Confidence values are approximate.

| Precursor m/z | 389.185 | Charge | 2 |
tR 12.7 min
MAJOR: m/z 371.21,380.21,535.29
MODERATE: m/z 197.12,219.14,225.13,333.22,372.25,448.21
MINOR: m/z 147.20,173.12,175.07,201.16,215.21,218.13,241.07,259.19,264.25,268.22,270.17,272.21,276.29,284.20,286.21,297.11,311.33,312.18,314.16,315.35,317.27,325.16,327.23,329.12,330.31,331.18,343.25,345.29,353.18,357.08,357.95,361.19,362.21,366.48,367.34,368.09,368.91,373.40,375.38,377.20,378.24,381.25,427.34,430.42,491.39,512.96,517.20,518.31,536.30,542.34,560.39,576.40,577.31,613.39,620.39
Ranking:
1. EISDDAK [almost certain]
Molecular formula: C31H52N8O15 | Bonds covered: 5 of 6 | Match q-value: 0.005 | From protein: Precursor of the S-layer proteins (slpA, Q183M8) | Residues: 569-575 | Neutral mass: 776.355 Da | Stretches of unproven order: E1-I2
Peak labels: 380.21 (precursor-H2O 2+); 535.29 (y5); 225.13 (b2-H2O); 448.21 (y4); 333.22 (y3); 312.18 (b3-H2O); 536.30 (y5 M+1); 268.22 (y5 2+); 517.20 (y5-H2O); 147.20 (y1); 218.13 (y2); 518.31 (y5-H2O M+1)

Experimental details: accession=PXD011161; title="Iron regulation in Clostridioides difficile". The sample was sourced from Clostridioides difficile 050-P50-2011. Conditions of this sample: material: cells (cytoplasmic proteome); genotype: wild type; treatment: high iron; dose: 15 µM iron; time: exponential growth phase; medium: Clostridium difficile minimal medium (CDMM). Digest: trypsin. Which instrument and fragmentation? LTQ Orbitrap Elite and CID. Fragment tolerance: 0.5 m/z.